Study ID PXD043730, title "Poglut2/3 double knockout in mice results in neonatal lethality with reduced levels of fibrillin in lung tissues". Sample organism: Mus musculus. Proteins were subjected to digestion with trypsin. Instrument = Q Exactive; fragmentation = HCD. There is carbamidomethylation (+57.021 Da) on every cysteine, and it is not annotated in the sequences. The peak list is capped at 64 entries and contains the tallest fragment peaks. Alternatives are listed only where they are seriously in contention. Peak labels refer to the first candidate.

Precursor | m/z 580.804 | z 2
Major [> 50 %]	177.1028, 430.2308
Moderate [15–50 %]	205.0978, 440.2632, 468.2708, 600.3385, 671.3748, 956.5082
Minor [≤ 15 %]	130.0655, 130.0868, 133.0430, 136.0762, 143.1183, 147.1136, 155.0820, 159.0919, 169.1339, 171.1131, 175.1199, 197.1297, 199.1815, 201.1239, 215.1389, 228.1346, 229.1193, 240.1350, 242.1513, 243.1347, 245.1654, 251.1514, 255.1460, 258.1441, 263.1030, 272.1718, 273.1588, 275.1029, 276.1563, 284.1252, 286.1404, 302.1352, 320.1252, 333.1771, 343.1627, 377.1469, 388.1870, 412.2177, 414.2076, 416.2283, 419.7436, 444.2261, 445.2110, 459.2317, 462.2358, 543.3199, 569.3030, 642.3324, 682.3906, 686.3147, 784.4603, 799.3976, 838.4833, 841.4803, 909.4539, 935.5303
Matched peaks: 147.1136 y1; 276.1563 y2; 333.1771 y3; 430.2308 y4; 543.3199 y5; 600.3385 y6; 671.3748 y7; 784.4603 y8; 841.4803 y9; 956.5082 y10; 205.0978 b2; 320.1252 b3; 377.1469 b4; 130.0868 y1-NH3; 258.1441 y2-H2O; 412.2177 y4-H2O; 177.1028 a2; 143.1183 internal GL-CO; 155.0820 internal PG; 171.1131 internal GL; 242.1513 internal GLA; 263.1030 internal FD; 284.1252 internal PGE; 286.1404 internal DGL
Call: GFDGLAGLPGEK, probability 99%
Calculated mass: 1159.5873 Da
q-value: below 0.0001
Organism: Mus musculus
Neutral mass: 1159.593 Da
Residues the ladder does not order: G1-F2